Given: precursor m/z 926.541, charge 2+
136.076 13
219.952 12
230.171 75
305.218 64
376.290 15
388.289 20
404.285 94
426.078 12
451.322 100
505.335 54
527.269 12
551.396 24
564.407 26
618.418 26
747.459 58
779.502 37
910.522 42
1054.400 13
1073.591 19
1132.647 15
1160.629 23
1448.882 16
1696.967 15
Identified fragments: 451.322 y1; 564.407 y2; 779.502 y4; 404.285 b1; 505.335 b2; 618.418 b3; 747.459 b4; 910.522 b5; 1073.591 b6; 1160.629 b7; 376.290 a1; 136.076 imm. Y; 305.218 whole tag
Putative peptide: [+304.2071]-VTIEYYSQLK[+304.2071]
ID confidence: firm
Modifications: a TMTpro tag on the N-terminus and a TMTpro tag on K10
Monoisotopic mass: 1851.0639 Da
Explained intensity: 73%
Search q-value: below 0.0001
Protein: 4-trimethylaminobutyraldehyde dehydrogenase (Aldh9a1, Q9JLJ2)
Location: 472-481
Precursor neutral mass: 1851.067 Da

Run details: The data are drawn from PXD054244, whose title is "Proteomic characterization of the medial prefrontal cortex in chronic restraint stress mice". This sample is of Mus musculus origin. Conditions of this sample: material: medial prefrontal cortex. Proteolysis: trypsin. Acquisition was done on Orbitrap Fusion Lumos.